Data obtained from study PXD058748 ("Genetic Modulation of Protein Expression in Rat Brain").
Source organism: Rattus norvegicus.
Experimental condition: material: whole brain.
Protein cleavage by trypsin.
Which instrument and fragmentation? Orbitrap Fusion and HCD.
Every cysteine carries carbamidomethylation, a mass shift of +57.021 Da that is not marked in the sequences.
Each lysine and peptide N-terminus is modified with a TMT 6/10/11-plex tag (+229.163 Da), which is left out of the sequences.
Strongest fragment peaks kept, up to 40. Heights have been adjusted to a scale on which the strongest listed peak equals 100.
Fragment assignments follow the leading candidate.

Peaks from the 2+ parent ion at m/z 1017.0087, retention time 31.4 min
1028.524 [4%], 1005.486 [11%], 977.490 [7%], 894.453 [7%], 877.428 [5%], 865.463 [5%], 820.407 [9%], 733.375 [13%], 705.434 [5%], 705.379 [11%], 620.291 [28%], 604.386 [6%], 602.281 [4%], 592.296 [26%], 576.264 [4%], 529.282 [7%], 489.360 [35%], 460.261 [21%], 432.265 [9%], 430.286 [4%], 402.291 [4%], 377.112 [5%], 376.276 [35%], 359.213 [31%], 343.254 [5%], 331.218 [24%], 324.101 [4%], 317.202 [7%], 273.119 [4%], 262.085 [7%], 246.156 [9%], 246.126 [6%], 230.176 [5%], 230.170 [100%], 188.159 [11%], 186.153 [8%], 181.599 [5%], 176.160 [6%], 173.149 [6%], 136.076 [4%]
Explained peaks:
* 136.08 = imm(Y)
* 230.17 = intact tag
* 262.09 = int TC
* 273.12 = int SGQ
* 324.10 = int YC
* 331.22 = a1+
* 359.21 = b1+
* 376.28 = y1+
* 377.11 = int CTD
* 432.27 = a2+
* 460.26 = b2+
* 489.36 = y2+
* 592.30 = a3+
* 602.28 = b3-H2O+
* 604.39 = y3+
* 620.29 = b3+
* 705.38 = a4+
* 705.43 = y4+
* 733.38 = b4+
* 820.41 = b5+
* 865.46 = y5+
* 877.43 = b6+
* 977.49 = a7+
* 1005.49 = b7+
* 1028.52 = y6+
Assignment: ETCLSGQYCTDIK, 99%
Modifications: only the fixed ones; Monoisotopic mass: 2032.0011 Da; Precursor mass error: +0.9 ppm; Bond coverage: 12 of 12; From protein: Rho GTPase-activating protein 5 (Arhgap5, A6HBI5); Position in protein: 555-567; Observed mass: 2032.003 Da; Order taken from the database: none